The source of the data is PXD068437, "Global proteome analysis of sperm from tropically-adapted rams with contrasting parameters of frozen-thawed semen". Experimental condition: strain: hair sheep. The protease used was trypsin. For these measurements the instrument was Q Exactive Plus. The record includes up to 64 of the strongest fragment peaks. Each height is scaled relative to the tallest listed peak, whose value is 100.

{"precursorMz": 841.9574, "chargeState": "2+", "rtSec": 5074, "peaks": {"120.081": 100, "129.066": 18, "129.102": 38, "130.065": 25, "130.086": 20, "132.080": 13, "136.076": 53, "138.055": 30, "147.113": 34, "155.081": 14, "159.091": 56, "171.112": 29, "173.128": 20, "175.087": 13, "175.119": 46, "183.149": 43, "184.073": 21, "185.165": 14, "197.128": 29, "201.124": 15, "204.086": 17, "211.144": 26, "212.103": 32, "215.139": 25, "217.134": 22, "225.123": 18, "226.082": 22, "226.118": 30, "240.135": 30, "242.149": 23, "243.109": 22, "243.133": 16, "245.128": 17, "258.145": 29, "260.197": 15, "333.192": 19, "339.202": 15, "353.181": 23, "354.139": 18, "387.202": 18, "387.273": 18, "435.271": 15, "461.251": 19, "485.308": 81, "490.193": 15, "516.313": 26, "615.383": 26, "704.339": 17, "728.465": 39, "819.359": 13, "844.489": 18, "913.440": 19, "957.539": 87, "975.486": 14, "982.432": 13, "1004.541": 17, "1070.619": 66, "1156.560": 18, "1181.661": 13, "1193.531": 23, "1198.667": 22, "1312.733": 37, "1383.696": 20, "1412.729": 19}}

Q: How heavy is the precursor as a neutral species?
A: By the relation M = (m/z − 1.00728) × 2, M is 1681.900 Da.

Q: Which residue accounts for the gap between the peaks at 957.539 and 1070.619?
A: The gap comes to 113.080. The residue that fits is leucine or isoleucine (L/I), residue mass 113.084.

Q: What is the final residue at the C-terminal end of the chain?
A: Arginine, i.e. R.

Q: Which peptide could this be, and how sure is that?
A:
1. ELQNQLNDIVELVR - 0.99

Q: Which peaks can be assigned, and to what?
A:
175.12,y(1)
387.27,y(3)
516.31,y(4)
615.38,y(5)
728.47,y(6)
957.54,y(8)
1070.62,y(9)
1198.67,y(10)
1312.73,y(11)
243.13,b(2)
1181.66,y(10)-NH3
225.12,b(2)-H2O
353.18,b(3)-H2O
215.14,a(2)